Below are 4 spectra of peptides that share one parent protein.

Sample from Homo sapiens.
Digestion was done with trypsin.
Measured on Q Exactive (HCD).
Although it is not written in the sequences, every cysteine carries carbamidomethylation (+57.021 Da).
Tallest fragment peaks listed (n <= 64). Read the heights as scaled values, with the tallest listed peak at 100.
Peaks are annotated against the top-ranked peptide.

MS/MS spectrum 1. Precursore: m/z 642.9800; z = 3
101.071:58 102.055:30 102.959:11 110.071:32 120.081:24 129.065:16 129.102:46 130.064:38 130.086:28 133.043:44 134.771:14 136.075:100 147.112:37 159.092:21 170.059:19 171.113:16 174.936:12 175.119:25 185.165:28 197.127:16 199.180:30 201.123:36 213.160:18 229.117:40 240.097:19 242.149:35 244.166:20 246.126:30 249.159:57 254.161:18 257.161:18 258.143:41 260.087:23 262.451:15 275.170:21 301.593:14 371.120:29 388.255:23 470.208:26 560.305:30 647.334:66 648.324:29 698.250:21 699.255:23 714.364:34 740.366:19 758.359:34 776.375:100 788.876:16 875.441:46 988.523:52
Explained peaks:
mz,ion
147.112,y1 +K
275.170,y2 +Q
388.255,y3 +L
560.305,y5 +GD
647.334,y6 +S
776.375,y7 +E
875.441,y8 +V
988.523,y9 +L
698.250,b5
129.102,y1-H2O
130.086,y1-NH3
257.161,y2-H2O
258.143,y2-NH3
758.359,y7-H2O
249.159,a2
185.165,LV-CO internal
201.123,VE-CO internal
213.160,LV internal
229.117,VE internal
242.149,IQ internal
260.087,SGD internal
101.071,immonium Q
102.055,immonium E
133.043,immonium C(cam)
136.075,immonium Y
Rank 1: IYTCCIQLVESGDLQK, probability 0.99

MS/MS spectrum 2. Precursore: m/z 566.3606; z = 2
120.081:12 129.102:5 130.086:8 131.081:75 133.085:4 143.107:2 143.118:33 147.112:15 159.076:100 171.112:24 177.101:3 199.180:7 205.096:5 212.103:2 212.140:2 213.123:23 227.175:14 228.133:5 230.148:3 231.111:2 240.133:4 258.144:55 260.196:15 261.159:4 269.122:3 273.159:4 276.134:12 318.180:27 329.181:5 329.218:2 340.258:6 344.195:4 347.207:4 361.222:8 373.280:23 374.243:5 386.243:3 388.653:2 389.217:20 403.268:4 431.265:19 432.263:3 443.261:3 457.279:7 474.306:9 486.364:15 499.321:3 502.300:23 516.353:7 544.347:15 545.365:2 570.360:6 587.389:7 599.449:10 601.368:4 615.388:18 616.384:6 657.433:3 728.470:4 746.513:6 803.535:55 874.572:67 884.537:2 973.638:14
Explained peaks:
mz,ion
147.112,y1 +K
260.196,y2 +L
373.280,y3 +L
486.364,y4 +L
599.449,y5 +L
746.513,y6 +F
803.535,y7 +G
874.572,y8 +A
973.638,y9 +V
159.076,b2 +SA
258.144,b3 +V
329.181,b4 +A
129.102,y1-H2O
130.086,y1-NH3
240.133,b3-H2O
131.081,a2
230.148,a3
143.118,AV-CO internal
171.112,AV internal
177.101,GF-CO internal
199.180,LL-CO internal
205.096,GF internal
227.175,LL internal
228.133,VAG internal
261.159,FL internal
276.134,AGF internal
318.180,GFL internal
340.258,LLL internal
374.243,FLL internal
389.217,AGFL internal
431.265,GFLL internal
120.081,immonium F
Rank 1: SAVAGFLLLLK, probability 0.99

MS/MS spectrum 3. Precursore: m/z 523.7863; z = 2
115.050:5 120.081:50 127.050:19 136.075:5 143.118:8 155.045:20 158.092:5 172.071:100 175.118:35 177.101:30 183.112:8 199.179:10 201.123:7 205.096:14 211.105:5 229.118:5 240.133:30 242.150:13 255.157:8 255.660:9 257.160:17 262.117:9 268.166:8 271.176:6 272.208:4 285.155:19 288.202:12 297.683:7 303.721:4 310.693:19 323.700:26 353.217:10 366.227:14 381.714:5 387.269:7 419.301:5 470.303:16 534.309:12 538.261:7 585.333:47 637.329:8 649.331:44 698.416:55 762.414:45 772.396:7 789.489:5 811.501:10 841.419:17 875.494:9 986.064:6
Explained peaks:
mz,ion
175.118,y1 +R
288.202,y2 +L
387.269,y3 +V
534.309,y4 +M[+15.9949]
649.331,y5 +D
762.414,y6 +L
381.714,y6^2
875.494,y7 +I
172.071,b2 +GN
285.155,b3 +I
158.092,y1-NH3
271.176,y2-NH3
470.303,y4-CH4SO
585.333,y5-CH4SO
698.416,y6-CH4SO
811.501,y7-CH4SO
155.045,b2-NH3
257.160,a3
Rank 1: GNILDM[+15.9949]VLR, probability 0.99
Probably mixed in: GFGFVSFER [z=2] - b2 205.096, b3 262.117, y4 538.261, y5 637.329, y7 841.419

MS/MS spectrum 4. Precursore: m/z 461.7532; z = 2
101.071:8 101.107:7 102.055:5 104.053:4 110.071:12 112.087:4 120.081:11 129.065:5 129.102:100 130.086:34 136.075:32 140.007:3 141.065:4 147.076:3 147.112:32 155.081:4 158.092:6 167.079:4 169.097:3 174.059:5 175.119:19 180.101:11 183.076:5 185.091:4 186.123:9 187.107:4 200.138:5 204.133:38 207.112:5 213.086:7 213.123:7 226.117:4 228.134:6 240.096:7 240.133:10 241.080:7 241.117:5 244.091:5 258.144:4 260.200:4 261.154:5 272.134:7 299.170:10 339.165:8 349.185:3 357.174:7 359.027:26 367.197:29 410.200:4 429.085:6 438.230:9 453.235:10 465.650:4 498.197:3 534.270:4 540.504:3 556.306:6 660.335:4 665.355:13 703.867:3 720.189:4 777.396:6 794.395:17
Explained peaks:
mz,ion
147.112,y1 +K
204.133,y2 +G
367.197,y3 +Y
438.230,y4 +A
665.355,y6 +NL
794.395,y7 +E
258.144,b2 +KE
556.306,b5 +NLA
129.102,y1-H2O
130.086,y1-NH3
186.123,y2-H2O
187.107,y2-NH3
349.185,y3-H2O
240.133,b2-H2O
241.117,b2-NH3
101.107,a1
453.235,precursor-NH3^2
299.170,NLA internal
339.165,ENL-H2O internal
357.174,ENL internal
102.055,immonium E
136.075,immonium Y
Rank 1: KENLAYGK, probability 0.99

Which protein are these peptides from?
Fanconi anemia group I protein (FANCI, Q9NVI1).

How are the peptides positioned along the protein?
IYTCCIQLVESGDLQK (68-83), KENLAYGK (141-148), SAVAGFLLLLK (535-545), GNILDMVLR (1291-1299).

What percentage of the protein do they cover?
44 of 1328 residues covered (3%).